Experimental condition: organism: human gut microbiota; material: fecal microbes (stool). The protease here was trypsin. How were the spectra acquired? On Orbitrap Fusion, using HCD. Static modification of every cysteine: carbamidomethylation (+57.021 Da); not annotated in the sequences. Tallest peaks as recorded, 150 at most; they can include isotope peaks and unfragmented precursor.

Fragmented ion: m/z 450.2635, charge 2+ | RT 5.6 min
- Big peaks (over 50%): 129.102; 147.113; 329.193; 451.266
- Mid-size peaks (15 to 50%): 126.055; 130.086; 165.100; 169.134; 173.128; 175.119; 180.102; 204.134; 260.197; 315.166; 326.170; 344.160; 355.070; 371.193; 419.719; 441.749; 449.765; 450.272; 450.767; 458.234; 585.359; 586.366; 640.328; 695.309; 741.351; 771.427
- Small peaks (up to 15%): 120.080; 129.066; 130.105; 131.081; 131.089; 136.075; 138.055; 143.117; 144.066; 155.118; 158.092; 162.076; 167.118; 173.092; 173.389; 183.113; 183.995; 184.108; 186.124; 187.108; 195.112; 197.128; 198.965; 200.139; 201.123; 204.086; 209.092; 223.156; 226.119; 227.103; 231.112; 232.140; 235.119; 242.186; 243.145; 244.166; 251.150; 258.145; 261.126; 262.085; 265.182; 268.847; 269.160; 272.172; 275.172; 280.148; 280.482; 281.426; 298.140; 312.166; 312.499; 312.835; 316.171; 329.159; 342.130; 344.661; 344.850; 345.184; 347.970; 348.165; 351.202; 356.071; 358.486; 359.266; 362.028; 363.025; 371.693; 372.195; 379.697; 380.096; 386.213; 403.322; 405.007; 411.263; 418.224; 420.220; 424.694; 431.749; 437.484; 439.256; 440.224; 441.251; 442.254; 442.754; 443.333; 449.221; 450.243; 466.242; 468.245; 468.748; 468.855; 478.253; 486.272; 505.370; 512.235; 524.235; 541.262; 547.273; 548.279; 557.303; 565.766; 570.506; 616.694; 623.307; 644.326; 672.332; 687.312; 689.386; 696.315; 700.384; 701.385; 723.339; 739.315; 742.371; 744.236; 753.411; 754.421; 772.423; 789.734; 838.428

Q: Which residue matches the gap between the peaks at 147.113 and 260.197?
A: Between the peaks lies a gap of 113.084, matching leucine or isoleucine (L/I), for which the residue mass is 113.084.

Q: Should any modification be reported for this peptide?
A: None to report.

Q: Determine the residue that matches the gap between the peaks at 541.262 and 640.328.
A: The distance between the peaks is 99.066, which fits the residue mass of valine (V), 99.068.

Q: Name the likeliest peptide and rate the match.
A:
- KADPEVLK (firm, 99%)

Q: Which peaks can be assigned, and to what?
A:
y1-H2O: 129.102
y1: 147.113
y5: 585.359
y1-NH3: 130.086
y7: 771.427
p-NH3²⁺: 441.749
internal PEV: 326.170
b3: 315.166
y5 13C: 586.366
b6: 640.328
y2: 260.197
y6: 700.384
b7: 753.411
p-NH3²⁺ 13C: 442.254
b3-NH3: 298.140
b5: 541.262
b6-NH3: 623.307
y3: 359.266
internal PEVL: 439.256
y1-H2O 13C: 130.105
y2-H2O: 242.186
b5-NH3: 524.235
internal DPE: 342.130
y7²⁺: 386.213
p-NH3²⁺ 13C2: 442.754
b3 13C: 316.171
b2-NH3: 183.113
b2: 200.139
y6 13C: 701.385
y1-NH3 13C: 131.089
b7 13C: 754.421
p-H2O²⁺: 441.251